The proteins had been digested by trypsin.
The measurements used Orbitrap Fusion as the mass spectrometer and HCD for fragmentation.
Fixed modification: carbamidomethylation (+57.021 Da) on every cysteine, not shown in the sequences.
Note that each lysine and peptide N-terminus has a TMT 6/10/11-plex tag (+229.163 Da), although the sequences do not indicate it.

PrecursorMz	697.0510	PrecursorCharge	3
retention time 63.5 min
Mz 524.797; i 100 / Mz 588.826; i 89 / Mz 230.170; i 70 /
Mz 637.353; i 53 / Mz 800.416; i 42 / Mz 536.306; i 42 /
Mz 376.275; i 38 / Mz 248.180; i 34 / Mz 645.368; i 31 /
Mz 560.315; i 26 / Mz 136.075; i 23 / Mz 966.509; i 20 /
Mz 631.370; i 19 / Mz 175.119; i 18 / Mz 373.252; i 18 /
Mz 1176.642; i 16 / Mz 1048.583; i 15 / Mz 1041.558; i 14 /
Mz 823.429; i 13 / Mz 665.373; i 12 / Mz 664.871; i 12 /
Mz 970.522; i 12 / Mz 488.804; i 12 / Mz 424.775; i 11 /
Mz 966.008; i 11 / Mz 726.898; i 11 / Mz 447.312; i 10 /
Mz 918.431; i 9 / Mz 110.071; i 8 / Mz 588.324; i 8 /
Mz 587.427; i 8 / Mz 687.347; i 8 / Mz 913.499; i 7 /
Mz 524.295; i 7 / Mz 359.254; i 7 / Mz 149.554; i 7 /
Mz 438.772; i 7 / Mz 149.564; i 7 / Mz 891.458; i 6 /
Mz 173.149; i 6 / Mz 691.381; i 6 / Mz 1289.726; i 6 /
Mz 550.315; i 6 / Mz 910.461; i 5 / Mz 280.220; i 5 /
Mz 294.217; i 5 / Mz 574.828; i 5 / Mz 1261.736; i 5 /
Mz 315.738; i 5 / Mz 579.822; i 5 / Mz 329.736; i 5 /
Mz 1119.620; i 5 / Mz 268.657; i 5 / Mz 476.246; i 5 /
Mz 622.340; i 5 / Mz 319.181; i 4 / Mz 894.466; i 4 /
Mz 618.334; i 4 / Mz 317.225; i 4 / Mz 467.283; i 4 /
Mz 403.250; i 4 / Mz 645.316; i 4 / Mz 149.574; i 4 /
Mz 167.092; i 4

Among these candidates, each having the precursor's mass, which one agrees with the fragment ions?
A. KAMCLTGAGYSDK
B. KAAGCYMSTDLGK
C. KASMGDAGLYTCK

Choice C (KASMGDAGLYTCK).

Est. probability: 99%
Ions assigned: {"524.797": "b6++", "588.826": "b8++", "230.170": "tag ion", "637.353": "y3", "800.416": "y4", "536.306": "y2", "376.275": "y1", "645.368": "b9++", "560.315": "b7++", "136.075": "immonium Y", "373.252": "b3++", "1176.642": "b8", "1048.583": "b6", "1041.558": "y7", "970.522": "y6", "726.898": "b10++", "587.427": "b1", "913.499": "y5", "438.772": "b4++", "691.381": "precursor-NH3+++", "1289.726": "b9", "294.217": "b1++", "1261.736": "a9", "579.822": "b8-H2O++", "329.736": "b2++", "1119.620": "b7", "268.657": "y2++", "319.181": "y3++", "467.283": "b5++"}